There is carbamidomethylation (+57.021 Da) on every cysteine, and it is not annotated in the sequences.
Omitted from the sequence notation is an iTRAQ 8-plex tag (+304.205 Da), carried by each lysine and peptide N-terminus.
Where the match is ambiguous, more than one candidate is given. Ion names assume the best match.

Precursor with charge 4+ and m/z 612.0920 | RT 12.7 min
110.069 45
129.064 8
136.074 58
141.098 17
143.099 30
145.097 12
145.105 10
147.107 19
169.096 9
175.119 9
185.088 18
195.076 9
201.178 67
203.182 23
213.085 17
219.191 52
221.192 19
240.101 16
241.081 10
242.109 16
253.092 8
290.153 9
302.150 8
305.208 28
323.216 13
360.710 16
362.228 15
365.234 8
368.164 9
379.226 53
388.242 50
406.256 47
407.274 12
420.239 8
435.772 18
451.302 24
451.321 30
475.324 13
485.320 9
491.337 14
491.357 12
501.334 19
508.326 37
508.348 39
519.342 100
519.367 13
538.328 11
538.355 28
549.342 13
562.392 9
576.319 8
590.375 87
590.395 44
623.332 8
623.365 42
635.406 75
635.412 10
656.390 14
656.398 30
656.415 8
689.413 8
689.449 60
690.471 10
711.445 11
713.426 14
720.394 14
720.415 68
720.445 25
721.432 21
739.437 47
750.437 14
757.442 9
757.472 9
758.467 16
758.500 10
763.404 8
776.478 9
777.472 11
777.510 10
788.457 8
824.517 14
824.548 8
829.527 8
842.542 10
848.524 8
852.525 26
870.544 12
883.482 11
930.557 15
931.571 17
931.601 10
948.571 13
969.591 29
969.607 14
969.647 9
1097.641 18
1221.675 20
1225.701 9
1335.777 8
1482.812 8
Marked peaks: 110.069 imm. H, 379.226 b4^2+, 406.256 b1, 435.772 b5^2+, 451.321 y1, 491.357 a2, 501.334 b2-H2O, 519.342 b2, 538.355 y2, 549.342 b7^2+, 635.406 y3, 656.398 b3, 739.437 b4-H2O, 750.437 y4, 757.442 b4, 842.542 a5, 852.525 b5-H2O, 870.544 b5, 969.607 b6, 1097.641 b7, 1225.701 b8, 1335.777 b9-H2O, 1482.812 b10
Best candidate: TLHTIVQQQENVDPSK
ID confidence: 99%
PTMs: only the fixed ones
Chemical formula: C92[13C]14H177N29[15N]2O34
Mass error: -3.9 ppm
Matched intensity: 31%
Bond coverage: 13 of 15
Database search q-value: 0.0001
Measured neutral mass: 2444.339 Da
Order taken from the database: Q9-E10, N11-V12
Apparently also in the isolation window: TLAVSATYPDGK (3+, m/z 611.01): 623.365 y3, 689.449 b4, 720.415 y4, 776.478 b5, 883.482 y5, 948.571 b7

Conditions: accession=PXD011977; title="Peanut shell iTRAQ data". The sample derives from Arachis hypogaea. Peptides were generated by digestion with trypsin. Run on TripleTOF 5600.